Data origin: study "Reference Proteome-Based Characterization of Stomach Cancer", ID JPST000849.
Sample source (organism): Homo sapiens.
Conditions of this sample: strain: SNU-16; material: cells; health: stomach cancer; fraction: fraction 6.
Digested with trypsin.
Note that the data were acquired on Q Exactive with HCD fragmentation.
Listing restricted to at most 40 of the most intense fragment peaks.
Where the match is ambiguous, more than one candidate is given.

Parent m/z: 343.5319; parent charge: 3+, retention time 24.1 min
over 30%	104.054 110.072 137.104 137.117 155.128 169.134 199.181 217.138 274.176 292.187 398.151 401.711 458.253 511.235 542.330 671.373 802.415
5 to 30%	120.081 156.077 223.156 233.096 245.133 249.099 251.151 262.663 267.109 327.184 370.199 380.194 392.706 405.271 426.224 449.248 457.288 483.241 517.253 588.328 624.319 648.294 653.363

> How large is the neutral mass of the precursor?
The expression (m/z − 1.00728) × 3 evaluates to 1027.574 Da.

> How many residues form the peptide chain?
Residue count: 8.

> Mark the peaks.
104.054  M immonium
110.072  H immonium
137.117  y1-H2O+
155.128  y1+
199.181  a2+
217.138  LM-CO internal
223.156  HI-CO internal
245.133  LM internal
249.099  EH-H2O internal
251.151  HI internal
267.109  EH internal
274.176  y2-H2O+
292.187  y2+
327.184  y5-H2O++
380.194  EHI internal
392.706  y6-H2O++
398.151  MEH internal
401.711  y6++
405.271  y3+
449.248  y7-H2O++
458.253  y7++
511.235  LMEH internal
517.253  EHIH internal
542.330  y4+
624.319  b5+
653.363  y5-H2O+
671.373  y5+
802.415  y6+

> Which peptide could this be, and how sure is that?
ILMEHIHK(+8.01)
Est. probability: 0.99

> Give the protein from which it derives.
Large ribosomal subunit protein eL19 (RPL19, P84098), residues 137 to 144.